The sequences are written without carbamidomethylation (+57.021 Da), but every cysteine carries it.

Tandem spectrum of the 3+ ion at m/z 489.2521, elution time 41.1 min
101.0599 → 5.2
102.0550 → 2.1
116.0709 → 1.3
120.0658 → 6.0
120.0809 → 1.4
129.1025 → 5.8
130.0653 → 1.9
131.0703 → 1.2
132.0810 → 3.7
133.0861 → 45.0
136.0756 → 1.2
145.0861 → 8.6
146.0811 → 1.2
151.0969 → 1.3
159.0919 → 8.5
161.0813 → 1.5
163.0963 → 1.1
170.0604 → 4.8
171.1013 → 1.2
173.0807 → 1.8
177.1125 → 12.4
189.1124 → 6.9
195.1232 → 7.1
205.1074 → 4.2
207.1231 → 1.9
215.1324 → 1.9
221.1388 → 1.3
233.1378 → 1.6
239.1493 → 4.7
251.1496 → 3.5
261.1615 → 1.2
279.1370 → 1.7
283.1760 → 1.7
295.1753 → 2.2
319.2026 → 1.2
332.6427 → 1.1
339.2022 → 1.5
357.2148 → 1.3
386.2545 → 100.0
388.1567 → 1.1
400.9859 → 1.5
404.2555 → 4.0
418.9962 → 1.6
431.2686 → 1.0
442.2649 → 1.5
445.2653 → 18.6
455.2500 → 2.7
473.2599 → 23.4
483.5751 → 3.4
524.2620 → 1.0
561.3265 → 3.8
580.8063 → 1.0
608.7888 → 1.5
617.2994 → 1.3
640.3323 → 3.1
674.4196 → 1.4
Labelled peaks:
y(4)-NH3	473.2599
immonium W	159.0919
y(1)	120.0658
y(5)	561.3265
parent-NH3+++	483.5751
y(11)++	640.3323
y(1)-H2O	102.0550
b(10)-NH3++	608.7888
b(10)++	617.2994
b(5)++	332.6427
b(6)-NH3++	388.1567
y(9)-NH3++	524.2620
Rank 1: WSKM[Oxidation]DQLAKELT (almost certain)
Modifications: oxidation on M4; Elemental formula: C64H104N16O21S; Calculated monoisotopic mass: 1464.7283 Da; Precursor error: +4.2 ppm; Cleavages seen: 5 of 11; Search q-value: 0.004; Source protein: Chromogranin-A (CHGA, P10645); Position in protein: 342-353; Species: Homo sapiens; Measured neutral mass: 1464.734 Da; Order not fixed by the main ion series: S2-D5, Q6-L7, A8-E10

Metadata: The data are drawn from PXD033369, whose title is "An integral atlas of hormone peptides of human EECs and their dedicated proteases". The sample was sourced from Homo sapiens. Prep note: protease digestion skipped. MS used: Orbitrap Exploris 480.